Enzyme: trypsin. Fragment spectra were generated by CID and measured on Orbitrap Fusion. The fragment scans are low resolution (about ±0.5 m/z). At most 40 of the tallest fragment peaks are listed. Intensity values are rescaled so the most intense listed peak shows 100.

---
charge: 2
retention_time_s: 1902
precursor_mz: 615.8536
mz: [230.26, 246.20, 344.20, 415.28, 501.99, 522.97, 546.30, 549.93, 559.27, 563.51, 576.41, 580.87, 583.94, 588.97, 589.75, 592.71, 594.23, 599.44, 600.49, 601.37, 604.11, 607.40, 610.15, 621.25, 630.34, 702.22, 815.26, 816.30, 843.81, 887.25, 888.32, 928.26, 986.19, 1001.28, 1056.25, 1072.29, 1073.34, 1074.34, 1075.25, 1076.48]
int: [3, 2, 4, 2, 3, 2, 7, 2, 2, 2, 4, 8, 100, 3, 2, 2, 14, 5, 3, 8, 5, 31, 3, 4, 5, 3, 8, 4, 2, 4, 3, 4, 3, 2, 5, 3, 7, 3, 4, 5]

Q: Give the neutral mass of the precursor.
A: Mass (neutral) 1229.693 Da, computed as (m/z − 1.00728) × 2.

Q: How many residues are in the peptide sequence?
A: 9 residues in total.

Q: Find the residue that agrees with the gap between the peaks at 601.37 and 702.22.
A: The gap comes to 100.85. The residue that fits is threonine (T), residue mass 101.05.

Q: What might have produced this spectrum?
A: [+229.1629]-NAGETLLQR (99%)

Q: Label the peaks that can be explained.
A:
mz,ion
630.34,y5
887.25,y8 +AGE
344.20,b1 +[+229.1629]-N
601.37,b4 +AGE
702.22,b5 +T
815.26,b6 +L
928.26,b7 +L
1056.25,b8 +Q